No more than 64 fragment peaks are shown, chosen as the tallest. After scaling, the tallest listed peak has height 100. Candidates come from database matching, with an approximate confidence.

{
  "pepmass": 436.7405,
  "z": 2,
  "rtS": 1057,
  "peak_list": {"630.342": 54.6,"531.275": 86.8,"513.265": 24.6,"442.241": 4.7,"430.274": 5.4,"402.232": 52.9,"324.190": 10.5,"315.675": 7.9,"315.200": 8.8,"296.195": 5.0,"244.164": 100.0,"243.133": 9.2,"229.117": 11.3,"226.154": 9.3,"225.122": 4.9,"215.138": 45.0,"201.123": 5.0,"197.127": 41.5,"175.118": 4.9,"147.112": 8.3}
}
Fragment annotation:
147.112,y1 +K
244.164,y2 +P
315.200,y3 +A
402.232,y4 +S
531.275,y5 +E
630.342,y6 +V
315.675,y6^2
243.133,b2 +EL
226.154,y2-H2O
513.265,y5-H2O
225.122,b2-H2O
324.190,b3-H2O
215.138,a2
201.123,int. VE-CO
229.117,int. VE
Proposed sequence: ELVESAPK, probability 0.99
PTMs: none
Monoisotopic mass: 871.4651 Da
Explained intensity: 88%
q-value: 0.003
Measured neutral mass: 871.466 Da
Order taken from the database: E1-L2

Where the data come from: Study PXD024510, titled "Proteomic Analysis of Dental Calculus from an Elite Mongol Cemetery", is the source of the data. Recorded for this sample: organism: Homo sapiens; material: dental calculus (archaeological); extract: SP3 protein extraction, trypsin digest. Enzyme: trypsin. Which instrument? Q Exactive.